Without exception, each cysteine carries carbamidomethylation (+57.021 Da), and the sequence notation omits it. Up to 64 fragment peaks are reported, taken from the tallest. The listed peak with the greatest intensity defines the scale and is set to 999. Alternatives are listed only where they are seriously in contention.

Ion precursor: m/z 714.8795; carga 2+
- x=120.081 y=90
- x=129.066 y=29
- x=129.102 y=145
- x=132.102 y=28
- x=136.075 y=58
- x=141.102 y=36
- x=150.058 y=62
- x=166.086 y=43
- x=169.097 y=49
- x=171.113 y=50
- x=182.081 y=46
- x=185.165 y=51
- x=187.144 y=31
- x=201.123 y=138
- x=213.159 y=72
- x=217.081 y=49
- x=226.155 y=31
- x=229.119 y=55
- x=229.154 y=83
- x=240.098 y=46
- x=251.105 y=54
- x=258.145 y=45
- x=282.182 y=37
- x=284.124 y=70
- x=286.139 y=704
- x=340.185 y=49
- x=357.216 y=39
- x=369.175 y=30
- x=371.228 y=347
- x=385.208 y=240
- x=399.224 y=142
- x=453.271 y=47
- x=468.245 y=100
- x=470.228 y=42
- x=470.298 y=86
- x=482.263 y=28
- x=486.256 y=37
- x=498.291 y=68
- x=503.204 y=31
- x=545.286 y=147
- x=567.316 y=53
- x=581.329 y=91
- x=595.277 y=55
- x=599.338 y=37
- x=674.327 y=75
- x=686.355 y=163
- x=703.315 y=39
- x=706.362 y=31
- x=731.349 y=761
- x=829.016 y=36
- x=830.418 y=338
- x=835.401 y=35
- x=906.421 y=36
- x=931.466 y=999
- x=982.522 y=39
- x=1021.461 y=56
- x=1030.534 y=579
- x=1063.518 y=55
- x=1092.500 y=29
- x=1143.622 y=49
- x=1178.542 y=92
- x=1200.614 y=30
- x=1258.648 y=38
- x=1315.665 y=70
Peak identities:
y1	132.102
y2	229.154
y4	545.286
y5	674.327
y6	731.349
y7	830.418
y8	931.466
y9	1030.534
y10	1143.622
y11	1258.648
y12	1315.665
b2	171.113
b3	286.139
b4	399.224
b5	498.291
b6	599.338
b6-H2O	581.329
a3	258.145
a4	371.228
a5	470.298
parent-NH3++	706.362
IV-CO internal	185.165
VT internal	201.123
IV internal	213.159
DI internal	229.119
VTVG internal	357.216
GDIV internal	385.208
GECR internal	503.204
Suggested sequence: IGDIVTVGECRPL
Confidence in the match: 99%
Formula: C61H105N17O20S; Calculated monoisotopic mass: 1427.7443 Da; Precursor error: +0.1 ppm; Share of listed intensity explained: 74%; Bond coverage: 11 of 12; From protein: Small ribosomal subunit protein uS17 (RPS11, P62280); Protein positions: 122-134; Organism: Homo sapiens; Precursor neutral mass: 1427.744 Da; Stretches of unproven order: C10-R11

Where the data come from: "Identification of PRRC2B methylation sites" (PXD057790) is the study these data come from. In terms of species, the sample is from Homo sapiens. The digestion used chymotrypsin. These are HCD spectra acquired on Q Exactive.